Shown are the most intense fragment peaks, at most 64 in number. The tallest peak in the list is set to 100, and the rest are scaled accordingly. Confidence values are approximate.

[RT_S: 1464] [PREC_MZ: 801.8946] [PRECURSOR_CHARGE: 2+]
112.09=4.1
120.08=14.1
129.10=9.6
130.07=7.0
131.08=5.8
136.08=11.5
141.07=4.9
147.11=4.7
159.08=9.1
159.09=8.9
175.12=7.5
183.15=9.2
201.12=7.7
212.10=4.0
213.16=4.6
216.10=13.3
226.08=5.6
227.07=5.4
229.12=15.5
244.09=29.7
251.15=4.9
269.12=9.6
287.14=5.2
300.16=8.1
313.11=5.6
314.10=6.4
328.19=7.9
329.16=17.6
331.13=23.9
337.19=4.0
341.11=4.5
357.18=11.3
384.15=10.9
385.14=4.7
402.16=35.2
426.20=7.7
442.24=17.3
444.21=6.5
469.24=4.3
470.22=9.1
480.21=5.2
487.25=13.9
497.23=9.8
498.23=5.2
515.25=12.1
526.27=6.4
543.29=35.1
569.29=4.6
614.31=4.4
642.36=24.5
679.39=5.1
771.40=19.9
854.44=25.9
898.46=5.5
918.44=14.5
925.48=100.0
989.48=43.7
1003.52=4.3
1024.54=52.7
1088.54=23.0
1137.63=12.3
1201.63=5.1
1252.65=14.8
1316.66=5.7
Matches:
1) ASQDLVAM[+15.9949]EVTLD[-18.0106]GR (fairly high)
Modifications: oxidation on M8 and dehydration on D13 | Elemental formula: C66H111N19O25S | Monoisotopic mass: 1601.7719 Da | Intensity explained: 81% | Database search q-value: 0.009 | Neutral mass: 1601.775 Da
Annotation: 112.09 [immonium R-NH3], 131.08 [a2], 141.07 [b2-H2O], 159.08 [b2], 175.12 [y1], 201.12 [VT internal], 213.16 [LV internal], 216.10 [SQ internal], 229.12 [DL internal], 244.09 [QD internal], 269.12 [b3-H2O], 287.14 [b3], 313.11 [SQD-H2O internal], 328.19 [DLV internal], 329.16 [y3], 331.13 [SQD internal], 357.18 [QDL internal], 384.15 [b4-H2O], 385.14 [b4-NH3], 402.16 [b4], 442.24 [y4], 444.21 [SQDL internal], 487.25 [a5], 497.23 [b5-H2O], 515.25 [b5], 526.27 [y5-NH3], 543.29 [y5], 614.31 [b6], 642.36 [y6], 771.40 [y7], 854.44 [y8-CH4SO], 918.44 [y8], 925.48 [y9-CH4SO], 989.48 [y9], 1024.54 [y10-CH4SO], 1088.54 [y10], 1137.63 [y11-CH4SO], 1201.63 [y11], 1252.65 [y12-CH4SO], 1316.66 [y12]

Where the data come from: Organism: Nitrospira moscoviensis. The sample: strain: M-1; genome: NZ_CP011801.1; material: cells; medium: NOB mineral salts medium with nitrite; setting: membrane bioreactor, steady state; extract: membrane protein fraction (DDM solubilised). Proteins were subjected to digestion with trypsin. The instrument was Q Exactive.